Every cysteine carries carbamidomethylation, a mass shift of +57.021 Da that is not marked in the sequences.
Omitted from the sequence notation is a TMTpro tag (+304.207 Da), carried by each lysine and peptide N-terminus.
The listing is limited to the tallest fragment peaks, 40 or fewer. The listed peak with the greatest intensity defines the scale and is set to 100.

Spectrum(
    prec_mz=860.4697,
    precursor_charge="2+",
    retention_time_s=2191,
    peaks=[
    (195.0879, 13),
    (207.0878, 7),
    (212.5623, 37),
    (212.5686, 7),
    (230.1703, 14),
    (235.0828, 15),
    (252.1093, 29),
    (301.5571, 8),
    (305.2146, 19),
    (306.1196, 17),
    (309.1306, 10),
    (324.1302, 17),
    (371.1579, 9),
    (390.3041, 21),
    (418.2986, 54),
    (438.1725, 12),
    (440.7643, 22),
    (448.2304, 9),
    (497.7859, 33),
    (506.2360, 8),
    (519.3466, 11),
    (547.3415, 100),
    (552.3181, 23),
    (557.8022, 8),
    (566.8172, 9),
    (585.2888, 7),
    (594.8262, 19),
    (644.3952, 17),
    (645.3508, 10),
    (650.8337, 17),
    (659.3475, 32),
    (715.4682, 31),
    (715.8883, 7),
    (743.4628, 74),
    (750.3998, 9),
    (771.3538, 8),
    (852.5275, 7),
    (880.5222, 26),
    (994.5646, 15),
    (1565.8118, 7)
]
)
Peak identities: 418.2986 = b1; 547.3415 = b2; 644.3952 = b3; 743.4628 = b4; 880.5222 = b5; 994.5646 = b6; 497.7859 = b6++; 594.8262 = b8++; 659.3475 = b9++; 715.8883 = b10++; 557.8022 = b7-NH3++; 650.8337 = b9-NH3++; 750.3998 = b11-H2O++; 390.3041 = a1; 519.3466 = a2; 715.4682 = a4; 852.5275 = a5; 195.0879 = internal HG; 252.1093 = internal HN; 306.1196 = internal HGE-H2O; 309.1306 = internal NHG; 324.1302 = internal HGE; 438.1725 = internal NHGE; 448.2304 = internal PVHN; 585.2888 = internal PVHNH; 305.2146 = whole tag
Top hit: LEPVHNHGELSAI
Match probability: 0.99
Other possibilities: n/a
Mods: only the fixed ones | Chemical formula: C70[13C]7H123N19[15N]2O23 | Precursor error: -1.6 ppm | Intensity explained: 77% | Cleavages seen: 9 of 12 | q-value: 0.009 | Protein match: ATP-dependent 6-phosphofructokinase, platelet type (Pfkp, P47860) | Residues: 776-788 | Taxon: Rattus norvegicus | Measured neutral mass: 1718.925 Da

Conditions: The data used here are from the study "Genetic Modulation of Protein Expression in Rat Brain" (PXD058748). This one is from Rattus norvegicus. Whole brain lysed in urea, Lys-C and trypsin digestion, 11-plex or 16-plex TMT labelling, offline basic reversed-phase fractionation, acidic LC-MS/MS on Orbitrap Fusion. Conditions of this sample: material: whole brain. The digestion used trypsin. Which instrument and fragmentation? Orbitrap Fusion and HCD.